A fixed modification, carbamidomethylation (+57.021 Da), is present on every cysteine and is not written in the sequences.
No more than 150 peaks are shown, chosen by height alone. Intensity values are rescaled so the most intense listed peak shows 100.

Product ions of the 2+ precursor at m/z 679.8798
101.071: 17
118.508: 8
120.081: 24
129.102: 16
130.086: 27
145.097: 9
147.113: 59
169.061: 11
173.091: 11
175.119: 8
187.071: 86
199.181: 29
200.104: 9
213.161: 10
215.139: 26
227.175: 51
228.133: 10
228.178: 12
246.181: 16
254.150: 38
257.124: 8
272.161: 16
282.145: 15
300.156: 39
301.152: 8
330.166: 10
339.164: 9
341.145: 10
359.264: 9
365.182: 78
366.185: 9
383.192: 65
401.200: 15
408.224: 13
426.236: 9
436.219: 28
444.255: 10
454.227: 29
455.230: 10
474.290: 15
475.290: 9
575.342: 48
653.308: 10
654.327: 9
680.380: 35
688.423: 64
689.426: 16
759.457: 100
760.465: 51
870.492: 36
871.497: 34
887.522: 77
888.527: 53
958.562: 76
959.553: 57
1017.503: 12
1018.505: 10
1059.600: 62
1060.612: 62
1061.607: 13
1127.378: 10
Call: EGLTAQAITDIVK
Confidence in the match: firm, 99%
Calculated monoisotopic mass: 1357.7453 Da | Cleavages seen: 11 of 12 | Protein: methionine adenosyltransferase (AMS1, B8BY55) | Protein positions: 374-386 | Order not fixed by the main ion series: E1-G2
Assignments: 147.113 y1, 246.181 y2, 359.264 y3, 474.290 y4, 575.342 y5, 688.423 y6, 759.457 y7, 887.522 y8, 444.255 y8²⁺, 958.562 y9, 1059.600 y10, 187.071 b2, 300.156 b3, 401.200 b4, 129.102 y1-H2O, 130.086 y1-NH3, 870.492 y8-NH3, 169.061 b2-H2O, 282.145 b3-H2O, 383.192 b4-H2O, 454.227 b5-H2O, 272.161 a3, 145.097 internal TA-CO, 173.091 internal TA, 200.104 internal AQ, 213.161 internal IV, 215.139 internal LT, 301.152 internal TAQ, 330.166 internal ITD, 101.071 immonium Q, 455.230 b5-H2O iso1, 475.290 y4 iso1, 689.426 y6 iso1, 760.465 y7 iso1, 871.497 y8-NH3 iso1, 888.527 y8 iso1, 1060.612 y10 iso1, 1061.607 y10 iso2

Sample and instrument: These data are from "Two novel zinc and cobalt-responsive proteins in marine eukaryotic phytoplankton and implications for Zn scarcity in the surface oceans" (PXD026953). Recorded for this sample: organism: Thalassiosira pseudonana; strain: CCMP1335; material: whole cells; treatment: zinc added (no cobalt); time: log phase; medium: EDTA-buffered trace metal seawater medium. The proteins underwent trypsin digestion. MS used: Q Exactive.